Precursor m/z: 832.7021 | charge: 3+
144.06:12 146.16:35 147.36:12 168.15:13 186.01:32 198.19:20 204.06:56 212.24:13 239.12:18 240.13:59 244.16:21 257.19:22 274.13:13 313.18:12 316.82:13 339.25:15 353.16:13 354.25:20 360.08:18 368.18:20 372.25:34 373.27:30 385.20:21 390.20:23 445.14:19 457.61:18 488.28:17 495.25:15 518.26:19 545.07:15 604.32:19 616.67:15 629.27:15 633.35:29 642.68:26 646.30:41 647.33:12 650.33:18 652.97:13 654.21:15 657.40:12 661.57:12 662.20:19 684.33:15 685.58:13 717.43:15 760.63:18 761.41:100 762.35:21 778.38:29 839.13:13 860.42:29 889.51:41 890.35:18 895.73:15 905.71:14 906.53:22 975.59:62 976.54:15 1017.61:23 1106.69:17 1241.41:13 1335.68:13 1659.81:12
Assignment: QQQQHQQQQNNMDVDQQQDK
Match confidence: secure, 99%
PTMs: none
Theoretical neutral mass: 2495.0844 Da
Precursor error: +0.0 ppm
Intensity explained: 48%
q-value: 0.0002
Peaks accounted for: b2-H2O (239.12) | b2-NH3 (240.13) | y2-H2O (244.16) | b2 (257.19) | b3-NH3 (368.18) | y3-H2O (372.25) | b3 (385.20) | y3 (390.20) | y8++ (488.28) | b4-H2O (495.25) | y4 (518.26) | y5-NH3 (629.27) | b5-NH3 (633.35) | y5 (646.30) | y5 isotope (647.33) | b5 (650.33) | y16+++ (662.20) | y6 (761.41) | y6 isotope (762.35) | b6 (778.38) | y7 (860.42) | b7 (906.53) | y8 (975.59) | y8 isotope (976.54)

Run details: The sample was taken from Apis mellifera. The sample was digested using trypsin. Instrument: Orbitrap Exploris 240; fragmentation: HCD. Fragment masses are of low resolution, good to about 0.5 m/z.